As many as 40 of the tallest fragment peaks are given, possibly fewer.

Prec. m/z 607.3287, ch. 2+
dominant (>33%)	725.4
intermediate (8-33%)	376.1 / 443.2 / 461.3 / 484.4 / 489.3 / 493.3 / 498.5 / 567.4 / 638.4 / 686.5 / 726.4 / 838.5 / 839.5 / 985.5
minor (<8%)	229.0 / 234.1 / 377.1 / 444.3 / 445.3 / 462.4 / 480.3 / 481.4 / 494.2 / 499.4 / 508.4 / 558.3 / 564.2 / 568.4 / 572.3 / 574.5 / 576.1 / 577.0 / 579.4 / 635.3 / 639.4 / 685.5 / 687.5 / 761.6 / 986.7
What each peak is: {"y2": 234.1, "y4": 480.3, "y5": 567.4, "y6": 638.4, "y7": 725.4, "y8": 838.5, "y9": 985.5, "y9^2": 493.3, "b2": 229.0, "b3": 376.1, "b4": 489.3, "y9-H2O^2": 484.4, "b5-H2O": 558.3, "a4": 461.3, "b3 iso1": 377.1, "y5 iso1": 568.4, "y6 iso1": 639.4, "y7 iso1": 726.4, "y8 iso1": 839.5, "y9 iso1": 986.7}
Plausible peptides:
  LDFLSASFVSK: 99%
Modifications: none
Formula: C57H88N12O17
Mass error: +3.1 ppm
Share of listed intensity explained: 73%
Cleavages seen: 7 of 10
Protein match: Protein translocase subunit SecF (secD, Q601R2)
Position in protein: 319-329
Taxon: Mesomycoplasma hyopneumoniae

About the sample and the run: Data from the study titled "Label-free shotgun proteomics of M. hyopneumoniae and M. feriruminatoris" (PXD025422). Organisms in this study: Mesomycoplasma hyopneumoniae 232 and Mycoplasma feriruminatoris. Sample details: strain: 232; material: cells; medium: Hayflick medium without glucose with 0.5% sodium pyruvate; time: 48 h growth. Enzymatic digestion was performed using trypsin. Acquisition: CID on LTQ Orbitrap Velos. Fragment masses are of low resolution, good to about 0.5 m/z.